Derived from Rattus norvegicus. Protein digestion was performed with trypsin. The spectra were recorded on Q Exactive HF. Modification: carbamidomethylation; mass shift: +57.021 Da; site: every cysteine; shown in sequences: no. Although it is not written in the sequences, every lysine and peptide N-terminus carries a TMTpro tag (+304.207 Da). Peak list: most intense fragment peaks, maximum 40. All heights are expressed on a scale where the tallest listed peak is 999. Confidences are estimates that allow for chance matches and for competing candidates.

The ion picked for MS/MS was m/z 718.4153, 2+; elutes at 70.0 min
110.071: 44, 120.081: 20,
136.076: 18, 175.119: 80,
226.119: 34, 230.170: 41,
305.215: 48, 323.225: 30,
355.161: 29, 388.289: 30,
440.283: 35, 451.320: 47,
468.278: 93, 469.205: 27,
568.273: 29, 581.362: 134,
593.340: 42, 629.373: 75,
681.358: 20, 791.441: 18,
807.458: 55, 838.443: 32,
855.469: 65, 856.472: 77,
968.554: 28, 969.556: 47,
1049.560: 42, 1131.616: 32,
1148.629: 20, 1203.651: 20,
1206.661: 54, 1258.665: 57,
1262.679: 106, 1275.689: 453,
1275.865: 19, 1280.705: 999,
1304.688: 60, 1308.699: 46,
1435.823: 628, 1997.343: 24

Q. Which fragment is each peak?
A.
- y1 +R, 175.119
- y5, 629.373
- y7 +PE, 855.469
- y8 +L, 968.554
- b1 +Y, 468.278
- b2 +L, 581.362
- b4 +PE, 807.458
- b6 +QN, 1049.560
- b7 +V, 1148.629
- y7-NH3, 838.443
- a1, 440.283
- precursor, 1435.823
- immonium Y, 136.076
- tag ion, 305.215

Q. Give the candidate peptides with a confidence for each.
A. YLPEQNVLR - firm

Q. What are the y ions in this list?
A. y1, y5, y7 and y8.

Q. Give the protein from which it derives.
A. Diaphanous-related formin 2 (Diaph2, A0A8I5ZUN2), residues 754 to 762; number of other genes with the same peptide: 1.